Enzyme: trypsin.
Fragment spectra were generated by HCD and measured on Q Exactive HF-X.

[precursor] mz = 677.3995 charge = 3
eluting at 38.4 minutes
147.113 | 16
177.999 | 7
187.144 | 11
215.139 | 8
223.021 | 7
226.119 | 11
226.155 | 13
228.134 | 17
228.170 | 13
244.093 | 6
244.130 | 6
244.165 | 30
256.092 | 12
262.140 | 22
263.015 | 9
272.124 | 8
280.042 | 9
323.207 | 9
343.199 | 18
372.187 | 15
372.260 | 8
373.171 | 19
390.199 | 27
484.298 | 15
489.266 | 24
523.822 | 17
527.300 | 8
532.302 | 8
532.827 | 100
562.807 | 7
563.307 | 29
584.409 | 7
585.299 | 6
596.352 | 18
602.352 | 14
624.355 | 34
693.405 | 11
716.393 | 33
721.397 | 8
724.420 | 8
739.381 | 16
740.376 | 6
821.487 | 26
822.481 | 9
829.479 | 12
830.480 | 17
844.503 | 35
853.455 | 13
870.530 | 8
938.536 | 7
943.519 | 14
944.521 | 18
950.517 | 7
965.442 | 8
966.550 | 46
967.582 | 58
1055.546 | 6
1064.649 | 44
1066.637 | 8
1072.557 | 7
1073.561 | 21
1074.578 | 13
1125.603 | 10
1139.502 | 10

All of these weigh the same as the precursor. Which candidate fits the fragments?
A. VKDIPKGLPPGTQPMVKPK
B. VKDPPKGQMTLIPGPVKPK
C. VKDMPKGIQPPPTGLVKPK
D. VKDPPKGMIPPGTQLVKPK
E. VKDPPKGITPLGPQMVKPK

Answer: D (VKDPPKGMIPPGTQLVKPK).

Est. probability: 99%
Fragment ions: 147.113 [y(1)], 226.155 [y(2)-H2O], 228.170 [b(2)], 244.130 [int KD], 244.165 [y(2)], 323.207 [int PPK], 343.199 [b(3)], 372.260 [y(3)], 484.298 [y(9)++], 523.822 [y(10)-H2O++], 527.300 [int PKGMI], 532.302 [b(10)++], 532.827 [y(10)++], 584.409 [y(5)], 624.355 [int PPKGMI], 844.503 [y(16)++], 853.455 [b(8)], 870.530 [y(8)], 966.550 [b(9)], 967.582 [y(9)], 1064.649 [y(10)]